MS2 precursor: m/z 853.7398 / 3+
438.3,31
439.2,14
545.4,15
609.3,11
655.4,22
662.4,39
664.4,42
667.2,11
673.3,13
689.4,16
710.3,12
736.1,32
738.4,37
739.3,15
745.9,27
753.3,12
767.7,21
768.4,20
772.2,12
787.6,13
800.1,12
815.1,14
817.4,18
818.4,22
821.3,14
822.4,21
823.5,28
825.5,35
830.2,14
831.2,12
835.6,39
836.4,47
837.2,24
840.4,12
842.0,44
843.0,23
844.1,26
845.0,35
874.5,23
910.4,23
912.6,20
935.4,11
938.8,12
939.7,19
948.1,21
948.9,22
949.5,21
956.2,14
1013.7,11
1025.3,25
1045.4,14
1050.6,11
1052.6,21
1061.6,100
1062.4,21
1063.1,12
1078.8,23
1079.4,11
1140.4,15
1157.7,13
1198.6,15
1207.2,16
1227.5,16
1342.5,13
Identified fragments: 1061.6 [y20 2+], 664.4 [b6], 825.5 [b15 2+], 736.1 [y14 2+ or y7], 438.3 [b4], 823.5 [y8], 1025.3 [y10], 874.5 [b8], 1078.8 [b20 2+], 910.4 [y9], 948.9 [y18 2+], 912.6 [b17 2+], 1207.2 [b23 2+], 1227.5 [y12], 545.4 [b10 2+], 1140.4 [y11], 956.2 [b18 2+], 1157.7 [b22 2+ or y22-H2O 2+], 1342.5 [y13], 710.3 [b13 2+], 667.2 [b12 2+], 609.3 [b11 2+]
Leading candidate: RAPIPEPINTQDSDDSSSNMGTVK, 99%
Chemical formula: C104H171N31O42S; Calculated monoisotopic mass: 2558.1919 Da; Error: +2.2 ppm; Intensity explained: 39%; Bond coverage: 14 of 23; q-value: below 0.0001; Observed mass: 2558.198 Da; Order not shown by the fragments: R1-I4, P5-E6, P7-I8, N9-T10, N19-M20, G21-V23

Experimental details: Material from Magallana gigas was analysed. Recorded for this sample: material: gill mitochondria; extract: phosphoprotein-enriched mitochondrial proteins. The protease here was trypsin. MS2 resolution: low (0.5 m/z tolerance).